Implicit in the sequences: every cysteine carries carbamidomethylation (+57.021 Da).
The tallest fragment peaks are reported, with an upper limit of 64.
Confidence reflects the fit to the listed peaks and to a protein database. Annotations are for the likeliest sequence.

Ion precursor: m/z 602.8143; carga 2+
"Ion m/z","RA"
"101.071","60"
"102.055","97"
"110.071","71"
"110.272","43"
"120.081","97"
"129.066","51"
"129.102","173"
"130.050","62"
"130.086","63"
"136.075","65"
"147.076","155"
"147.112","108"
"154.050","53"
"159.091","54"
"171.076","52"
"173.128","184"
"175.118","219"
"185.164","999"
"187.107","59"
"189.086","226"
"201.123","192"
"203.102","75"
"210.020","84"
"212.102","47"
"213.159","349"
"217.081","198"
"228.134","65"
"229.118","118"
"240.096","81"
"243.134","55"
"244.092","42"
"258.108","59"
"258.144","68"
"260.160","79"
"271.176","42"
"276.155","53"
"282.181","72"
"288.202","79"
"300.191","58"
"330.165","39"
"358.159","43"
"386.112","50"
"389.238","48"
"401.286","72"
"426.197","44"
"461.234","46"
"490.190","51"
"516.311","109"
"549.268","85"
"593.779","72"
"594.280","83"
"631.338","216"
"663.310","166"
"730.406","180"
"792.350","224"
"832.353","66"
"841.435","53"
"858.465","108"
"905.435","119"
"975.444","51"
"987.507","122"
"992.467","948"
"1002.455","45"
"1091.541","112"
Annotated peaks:
ion	m/z
y1 +K	147.11
y2 +E	276.16
y3 +L	389.24
y4 +C	549.27
y5 +N	663.31
y6 +E	792.35
y7 +L	905.44
y8 +S	992.47
y9 +V	1091.54
b2 +IV	213.16
b3 +S	300.19
y1-H2O	129.10
y1-NH3	130.09
y2-H2O	258.14
y8-NH3	975.44
b3-H2O	282.18
a2	185.16
int. SL-CO	173.13
int. VS	187.11
int. SL	201.12
int. LE	243.13
int. EN	244.09
int. SLE	330.17
E immonium	102.06
Best candidate: IVSLENCLEK, 0.99
Mods: only the fixed ones; Precursor error: -2.4 ppm; Share of listed intensity explained: 56%; Cleavages seen: 9 of 9; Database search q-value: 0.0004; Source protein: Beta-ureidopropionase (LOC116289666, A0A6P8HIQ9); Neutral mass: 1203.614 Da; Stretches of unproven order: none

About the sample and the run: In terms of species, the sample is from Actinia fragacea. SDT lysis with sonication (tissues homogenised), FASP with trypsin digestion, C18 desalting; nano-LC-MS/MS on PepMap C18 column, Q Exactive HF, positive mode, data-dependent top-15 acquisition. Conditions of this sample: extract: SDT buffer protein extract, trypsin digest. The peptides come from proteins digested with trypsin. Peptides were fragmented with HCD and the spectra were recorded on Q Exactive HF.